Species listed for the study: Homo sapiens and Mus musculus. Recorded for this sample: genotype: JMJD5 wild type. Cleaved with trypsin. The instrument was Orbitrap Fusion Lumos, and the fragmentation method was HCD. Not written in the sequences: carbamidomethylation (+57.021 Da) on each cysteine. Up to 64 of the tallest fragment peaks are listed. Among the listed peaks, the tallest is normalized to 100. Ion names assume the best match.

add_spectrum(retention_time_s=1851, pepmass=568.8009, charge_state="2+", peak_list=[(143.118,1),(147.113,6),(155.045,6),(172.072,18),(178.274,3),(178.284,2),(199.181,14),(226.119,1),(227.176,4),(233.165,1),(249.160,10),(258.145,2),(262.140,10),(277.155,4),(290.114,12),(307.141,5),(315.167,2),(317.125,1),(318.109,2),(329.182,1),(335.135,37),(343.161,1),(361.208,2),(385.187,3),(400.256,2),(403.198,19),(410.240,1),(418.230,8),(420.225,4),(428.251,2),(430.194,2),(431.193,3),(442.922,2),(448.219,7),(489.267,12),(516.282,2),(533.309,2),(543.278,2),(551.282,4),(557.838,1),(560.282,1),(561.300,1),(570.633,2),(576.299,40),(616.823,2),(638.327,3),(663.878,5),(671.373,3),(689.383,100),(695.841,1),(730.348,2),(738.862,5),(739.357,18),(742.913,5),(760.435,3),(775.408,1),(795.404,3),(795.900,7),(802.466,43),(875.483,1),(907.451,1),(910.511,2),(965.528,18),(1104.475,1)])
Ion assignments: y1 147.11 | y2 262.14 | y3 361.21 | y4 418.23 | y5 489.27 | y6 576.30 | y7 689.38 | y8 802.47 | y9 965.53 | b2 172.07 | b3 335.14 | b4 448.22 | b5 561.30 | y7-H2O 671.37 | b2-NH3 155.05 | b3-H2O 317.13 | b3-NH3 318.11 | b4-NH3 431.19 | a3 307.14 | a4 420.23 | a5 533.31 | int IL-CO 199.18 | int IL 227.18 | int YI-CO 249.16 | int YI 277.16 | int SAGV 315.17 | int LSAG 329.18 | int AGVD 343.16
Candidate: GNYILSAGVDK
Probability correct: 0.99
Modifications: none
Formula: C50H81N13O17
Share of listed intensity explained: 74%
Cleavages seen: 9 of 10
Stretches of unproven order: G1-N2